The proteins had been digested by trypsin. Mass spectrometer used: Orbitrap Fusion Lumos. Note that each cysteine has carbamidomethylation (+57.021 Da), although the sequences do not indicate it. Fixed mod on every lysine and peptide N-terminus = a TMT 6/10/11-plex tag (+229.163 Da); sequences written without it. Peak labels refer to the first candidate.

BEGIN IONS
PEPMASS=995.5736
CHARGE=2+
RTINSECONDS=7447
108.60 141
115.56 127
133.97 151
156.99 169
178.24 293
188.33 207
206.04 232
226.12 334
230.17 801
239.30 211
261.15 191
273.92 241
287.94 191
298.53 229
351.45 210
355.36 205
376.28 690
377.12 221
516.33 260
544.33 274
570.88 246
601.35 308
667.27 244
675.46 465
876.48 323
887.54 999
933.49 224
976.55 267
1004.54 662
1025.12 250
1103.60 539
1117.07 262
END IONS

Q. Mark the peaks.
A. 376.28 = y1 | 675.46 = y4 | 887.54 = y6 | 544.33 = b4 | 601.35 = b5 | 876.48 = b7 | 933.49 = b8 | 1004.54 = b9 | 1103.60 = b10 | 516.33 = a4 | 230.17 = intact tag

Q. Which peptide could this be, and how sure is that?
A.
  GSGIGFQGAVPDISVK (99%)

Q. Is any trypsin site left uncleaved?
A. Missed sites: 0.

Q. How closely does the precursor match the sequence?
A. The error is +1.3 ppm, given a calculated m/z of 995.5723.

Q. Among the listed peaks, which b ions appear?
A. b4, b5, b7, b8, b9 and b10.

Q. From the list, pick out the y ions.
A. y1, y4 and y6.